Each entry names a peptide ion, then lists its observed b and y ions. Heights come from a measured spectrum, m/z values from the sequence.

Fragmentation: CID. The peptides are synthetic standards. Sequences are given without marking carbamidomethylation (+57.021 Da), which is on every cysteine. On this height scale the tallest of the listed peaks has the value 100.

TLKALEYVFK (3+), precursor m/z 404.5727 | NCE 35
147.1128 9 y1
197.1284 7 y3++
215.1390 19 b2
264.1812 8 b5++
278.6601 50 y4++
294.1812 30 y2
328.7025 56 b6++
343.2340 6 b3
393.2496 58 y3
410.2342 4 b7++
414.2711 3 b4
435.2420 1 y7++
459.7684 4 b8++
499.2895 94 y8++
527.3552 11 b5
533.3026 8 b9++
555.8315 13 y9++
556.3130 100 y4
656.3978 27 b6
685.3555 13 y5
819.4611 3 b7
869.4767 2 y7

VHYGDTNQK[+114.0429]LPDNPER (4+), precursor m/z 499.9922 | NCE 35
175.1190 4 y1
201.1108 33 y3++
229.1133 3 b4++
237.1346 7 b2
258.1323 11 y4++
286.6268 3 b5++
304.1616 8 y2
337.1506 8 b6++
361.5245 1 y8+++
364.1721 80 y6++
386.5160 12 b9+++
394.1721 55 b7++
400.1979 6 b3
401.2143 56 y3
404.2107 20 y9+++
420.7141 55 y7++
424.2107 18 b10+++
442.2250 29 y10+++
456.5616 8 b11+++
457.2194 8 b4
458.2014 82 b8++
475.9075 25 y11+++
514.2499 2 y12+++
515.2573 19 y4
533.2570 33 y13+++
541.7831 90 y8++
565.2692 4 b14+++
572.2463 17 b5
579.2703 57 b9++
587.6115 7 y14+++
605.8124 61 y9++
608.2833 4 b15+++
630.2842 7 y5
633.2978 8 y15+++
635.8124 100 b10++
662.8339 7 y10++
673.2940 10 b6
727.3369 18 y6
741.8522 14 b12++
787.3369 9 b7
799.3819 21 y13++
840.4210 2 y7
915.3955 3 b8

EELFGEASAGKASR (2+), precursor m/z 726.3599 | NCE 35
259.0925 14 b2
262.1510 5 y2
333.1881 13 y3
372.1765 15 b3
374.2090 1 y8++
438.7303 2 y9++
461.2831 7 y4
467.2411 12 y10++
518.3045 31 y5
519.2449 10 b4
540.7753 49 y11++
576.2664 3 b5
589.3416 30 y6
597.3173 82 y12++
661.8386 24 y13++
676.3737 48 y7
705.3090 6 b6
747.4108 70 y8
776.3461 7 b7
863.3781 4 b8
876.4534 20 y9
933.4749 100 y10
934.4153 35 b9
991.4367 2 b10
1080.5432 42 y11
1119.5317 3 b11
1190.5688 3 b12
1193.6273 7 y12
1277.6008 5 b13

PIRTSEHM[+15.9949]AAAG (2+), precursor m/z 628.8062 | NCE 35
367.2452 1 b3
411.2169 4 b7++
436.1860 2 y5
484.7346 13 b8++
520.2531 42 b9++
523.7378 21 y10++
555.7717 100 b10++
573.2449 4 y6
580.2798 2 y11++
591.2902 89 b11++
684.3675 6 b6
821.4265 10 b7
890.3672 2 y9
968.4619 2 b8

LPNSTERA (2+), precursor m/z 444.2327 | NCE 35
211.1441 5 b2
246.1561 2 y2
325.1870 2 b3
339.1643 2 y6++
375.1987 3 y3
387.6907 100 y7++
399.7089 4 b7++
412.2191 5 b4
476.2463 7 y4
563.2784 8 y5
677.3213 19 y6
774.3741 6 y7

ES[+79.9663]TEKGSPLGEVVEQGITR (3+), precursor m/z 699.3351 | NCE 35
223.6397 2 y4++
276.1666 17 y2
297.0482 2 b2
328.1204 3 b5++
352.1903 3 y6++
356.6311 2 b6++
389.2507 13 y3
398.0959 2 b3
400.1471 4 b7++
401.7245 7 y7++
446.2722 39 y4
448.6735 2 b8++
451.2587 9 y8++
505.2155 8 b9++
515.7800 5 y9++
527.1385 4 b4
533.7263 5 b10++
544.2908 7 y10++
574.3307 34 y5
598.2476 37 b11++
600.8328 19 y11++
647.7817 45 b12++
649.3591 27 y12++
655.2335 20 b5
703.3734 4 y6
712.2549 6 b6
721.3859 5 y14++
761.8373 18 b14++
785.4334 12 y15++
799.2869 6 b7
802.4418 51 y7
825.8666 18 b15++
849.9547 3 y16++
854.3773 24 b16++
900.4785 3 y17++
901.5101 19 y8
910.9193 100 b17++
961.4432 19 b18++
983.9777 13 y18++
1009.4238 4 b9
1030.5527 1 y9
1066.4452 2 b10
1087.5742 2 y10
1195.4878 4 b11
1294.5563 2 b12

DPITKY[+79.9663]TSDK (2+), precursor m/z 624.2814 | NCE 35
326.1711 1 b3
461.6995 2 y7++
518.2416 5 y8++
566.7679 100 y9++
693.2491 2 y5
821.3441 3 y6
922.3918 10 y7
986.4230 2 b8
1101.4500 2 b9

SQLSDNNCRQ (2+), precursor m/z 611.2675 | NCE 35
216.0979 36 b2
303.1775 12 y2
329.1819 20 b3
346.1507 2 y5++
403.6641 2 y6++
416.2140 9 b4
447.1801 1 y7++
463.2082 18 y3
503.7222 51 y8++
531.2409 17 b5
538.2329 12 b9++
567.7515 15 y9++
577.2511 39 y4
645.2839 5 b6
691.2940 25 y5
759.3268 9 b7
806.3210 32 y6
893.3530 100 y7
919.3574 4 b8
1006.4371 67 y8
1075.4585 15 b9

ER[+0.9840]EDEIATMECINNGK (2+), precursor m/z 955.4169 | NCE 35
318.1772 3 y3
416.1776 2 b3
432.2201 14 y4
473.2116 5 b8++
531.2045 4 b4
545.3042 4 y5
603.2532 2 b10++
660.2471 4 b5
705.3348 50 y6
773.3312 12 b6
796.8320 4 b13++
834.3774 73 y7
844.3683 12 b7
853.8535 2 b14++
882.3642 2 b15++
945.4160 27 b8
965.4179 41 y8
1066.4656 82 y9
1076.4564 9 b9
1137.5027 100 y10
1205.4990 6 b10
1250.5868 26 y11
1365.5297 1 b11
1379.6294 5 y12
1478.6138 3 b12
1494.6562 9 y13
1592.6567 5 b13
1623.6989 7 y14
1706.6996 2 b14
1763.7211 2 b15

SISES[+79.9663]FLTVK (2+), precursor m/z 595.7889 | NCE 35
201.1234 20 b2
246.1812 4 y2
288.1554 7 b3
304.1943 3 y5++
347.2289 23 y3
387.6935 2 y6++
417.1980 6 b4
452.2148 3 y7++
460.3130 16 y4
495.7308 40 y8++
552.2728 16 y9++
584.1964 13 b5
607.3813 5 y5
731.2648 3 b6
774.3798 14 y6
844.3488 4 b7
903.4223 7 y7
945.3965 2 b8
990.4543 100 y8
1044.4650 8 b9

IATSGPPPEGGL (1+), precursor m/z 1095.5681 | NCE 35
472.2402 5 y5
569.2930 24 y6
624.3351 2 b7
666.3457 100 y7
723.3672 50 y8
810.3992 21 y9
850.4305 16 b9
907.4520 12 b10
911.4469 35 y10
964.4734 13 b11
982.4840 5 y11

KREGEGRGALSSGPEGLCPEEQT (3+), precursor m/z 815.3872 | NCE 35
471.2674 1 b4
527.7913 3 b10++
571.3073 2 b11++
600.3100 3 b5
603.2620 16 y5
614.8233 3 b12++
643.3340 3 b13++
756.3817 19 b15++
763.2927 10 y6
784.8924 5 b16++
841.4344 38 b17++
876.3768 100 y7
921.4498 19 b18++
922.9258 4 y18++
933.3982 2 y8
969.9761 1 b19++
1034.4974 24 b20++
1099.0188 42 b21++
1158.5297 2 y22++
1159.4935 1 y10
1163.0481 6 b22++

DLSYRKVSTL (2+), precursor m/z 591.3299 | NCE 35
229.1183 5 b2
233.1496 5 y2
316.1503 3 b3
318.1610 15 b5++
320.1816 2 y3
431.7427 39 b7++
433.7584 5 y7++
475.2587 5 b8++
477.2744 34 y8++
525.7825 8 b9++
533.8164 100 y9++
547.3450 7 y5
635.3148 6 b5
703.4461 5 y6
763.4097 10 b6
862.4781 25 b7
866.5094 6 y7
949.5101 5 b8
953.5414 15 y8

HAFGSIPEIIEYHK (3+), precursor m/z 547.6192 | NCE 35
209.1033 4 b2
284.1717 1 y2
345.1845 2 y5++
356.1717 2 b3
401.7265 6 y6++
420.2060 1 b8++
447.2350 5 y3
476.7480 5 b9++
500.2252 7 b5
514.7742 100 y8++
571.3162 1 y9++
576.2776 10 y4
597.8113 1 b11++
613.3093 35 b6
614.8323 9 y10++
643.3430 4 y11++
689.3617 18 y5
716.8772 17 y12++
747.8724 5 b13++
752.3958 6 y13++
802.4457 10 y6
839.4046 12 b8
931.4883 4 y7
952.4887 4 b9
1028.5411 12 y8